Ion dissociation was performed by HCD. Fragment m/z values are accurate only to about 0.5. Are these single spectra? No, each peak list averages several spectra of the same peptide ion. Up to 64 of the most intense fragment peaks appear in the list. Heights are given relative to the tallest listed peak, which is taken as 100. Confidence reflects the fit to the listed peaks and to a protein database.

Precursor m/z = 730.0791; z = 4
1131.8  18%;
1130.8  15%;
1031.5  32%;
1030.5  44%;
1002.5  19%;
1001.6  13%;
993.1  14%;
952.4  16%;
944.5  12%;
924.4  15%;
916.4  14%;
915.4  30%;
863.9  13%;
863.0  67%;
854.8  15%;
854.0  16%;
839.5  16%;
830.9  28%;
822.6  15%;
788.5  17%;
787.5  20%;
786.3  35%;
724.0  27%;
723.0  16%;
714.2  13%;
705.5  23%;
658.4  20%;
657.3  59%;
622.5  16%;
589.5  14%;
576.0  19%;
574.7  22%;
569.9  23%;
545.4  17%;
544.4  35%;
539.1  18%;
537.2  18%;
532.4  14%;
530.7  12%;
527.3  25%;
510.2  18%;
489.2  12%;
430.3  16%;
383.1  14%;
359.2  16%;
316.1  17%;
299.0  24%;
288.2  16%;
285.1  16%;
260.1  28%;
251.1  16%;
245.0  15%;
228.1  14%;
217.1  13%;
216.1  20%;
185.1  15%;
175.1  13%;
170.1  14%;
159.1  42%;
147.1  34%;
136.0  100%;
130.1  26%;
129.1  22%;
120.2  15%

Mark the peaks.
147.1 is y1, 260.1 is y2, 359.2 is y3, 430.3 is y4, 544.4 is y5, 657.3 is y6, 786.3 is y7, 915.4 is y8, 1030.5 is y9, 316.1 is b2, 952.4 is b8, 863.0 is b15^2, 944.5 is b16^2, 129.1 is y1-H2O, 130.1 is y1-NH3, 288.2 is a2, 854.0 is b15-H2O^2 or b22^3, 924.4 is a8 or b24^3, 136.0 is imm Y, 159.1 is imm W, 658.4 is y6 M+1, 787.5 is y7 M+1, 916.4 is y8 M+1, 1031.5 is y9 M+1

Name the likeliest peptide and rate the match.
WEEAAHDLHTASNM[Oxidation]DYDEEINAVLK (0.99)